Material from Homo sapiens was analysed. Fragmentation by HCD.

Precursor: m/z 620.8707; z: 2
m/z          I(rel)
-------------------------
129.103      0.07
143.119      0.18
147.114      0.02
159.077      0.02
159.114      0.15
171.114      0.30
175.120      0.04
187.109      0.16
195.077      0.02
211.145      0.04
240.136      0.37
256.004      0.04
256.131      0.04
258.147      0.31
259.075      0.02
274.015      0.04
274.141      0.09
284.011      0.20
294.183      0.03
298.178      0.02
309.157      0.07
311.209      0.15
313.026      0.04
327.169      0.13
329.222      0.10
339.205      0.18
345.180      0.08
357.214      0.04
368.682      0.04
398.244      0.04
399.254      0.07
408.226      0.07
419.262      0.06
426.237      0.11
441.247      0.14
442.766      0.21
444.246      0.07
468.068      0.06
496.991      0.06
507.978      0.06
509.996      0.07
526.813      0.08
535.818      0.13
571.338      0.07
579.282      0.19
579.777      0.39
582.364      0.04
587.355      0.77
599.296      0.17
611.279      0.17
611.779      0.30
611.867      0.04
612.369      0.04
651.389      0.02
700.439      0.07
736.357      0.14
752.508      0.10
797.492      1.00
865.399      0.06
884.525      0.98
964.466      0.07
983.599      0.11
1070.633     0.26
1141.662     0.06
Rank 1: VASVSPIPAGSKK
Confidence in the match: almost certain
Lower-ranked matches: none
Modified residues: none
Source protein: Cytoplasmic dynein 1 light intermediate chain 1 (DYNC1LI1, Q9Y6G9)
Measured neutral mass: 1239.727 Da
Order taken from the database: P8-A9, G10-K12
Ion assignments: y8 at 797.492, y9 at 884.525, y6 at 587.355, b3-H2O at 240.136, b3 at 258.147, b2 at 171.114, y11 at 1070.633, y9 2+ at 442.766, b4-H2O at 339.205, a2 at 143.119, internal SV at 187.109, internal SV-CO at 159.114, internal PAGSK at 441.247, y11 2+ at 535.818, y10 at 983.599, b5-H2O at 426.237, a4 at 329.222, internal SVS at 274.141, internal ASVS at 345.180, y11-H2O 2+ at 526.813, b5 at 444.246, y8 2+ at 399.254, y12 2+ at 571.338, y1-H2O at 129.103, y7 at 700.439, y12 at 1141.662, y4 at 419.262, precursor-H2O 2+ M+1 at 612.369, internal SVS-H2O at 256.131, b4 at 357.214, precursor-H2O 2+ at 611.867, internal PI at 211.145, y6 2+ at 294.183, internal SPI at 298.178, y1 at 147.114, internal AS at 159.077